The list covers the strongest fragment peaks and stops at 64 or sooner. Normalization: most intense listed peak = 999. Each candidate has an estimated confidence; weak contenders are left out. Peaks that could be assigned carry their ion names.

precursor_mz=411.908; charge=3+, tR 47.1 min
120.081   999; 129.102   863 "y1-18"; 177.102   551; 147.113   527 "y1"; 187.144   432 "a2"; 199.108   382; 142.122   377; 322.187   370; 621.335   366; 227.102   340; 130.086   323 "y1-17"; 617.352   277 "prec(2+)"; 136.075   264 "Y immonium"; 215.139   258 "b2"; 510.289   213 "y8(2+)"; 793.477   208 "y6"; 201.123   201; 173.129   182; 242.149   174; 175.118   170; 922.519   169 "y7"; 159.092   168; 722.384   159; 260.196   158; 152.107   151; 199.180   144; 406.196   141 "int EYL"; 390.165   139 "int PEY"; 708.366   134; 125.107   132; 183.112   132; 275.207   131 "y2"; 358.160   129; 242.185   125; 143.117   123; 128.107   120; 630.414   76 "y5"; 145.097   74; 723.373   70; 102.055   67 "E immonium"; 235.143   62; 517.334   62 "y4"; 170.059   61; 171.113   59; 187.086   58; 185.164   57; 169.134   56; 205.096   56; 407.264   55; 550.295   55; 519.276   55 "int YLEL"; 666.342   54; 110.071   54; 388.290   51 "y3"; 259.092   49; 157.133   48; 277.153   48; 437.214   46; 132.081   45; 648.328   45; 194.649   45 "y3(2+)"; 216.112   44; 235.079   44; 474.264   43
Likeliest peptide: LTPEYLELKK
Posterior probability: 99%
Mods: none | Formula: C58H96N12O17 | Calculated mass: 1232.7016 Da | Explained intensity: 38% | Bond coverage: 8 of 9 | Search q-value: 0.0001 | Source protein: Erlin-1 (ERLIN1, O75477) | Protein's organism: Homo sapiens

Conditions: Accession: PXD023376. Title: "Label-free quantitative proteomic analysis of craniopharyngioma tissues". In terms of species, the sample is from Homo sapiens. The sample: material: tumor tissue; clinical group: papillary craniopharyngioma. Proteins were proteolysed with trypsin. Instrument = Q Exactive Plus; fragmentation = HCD.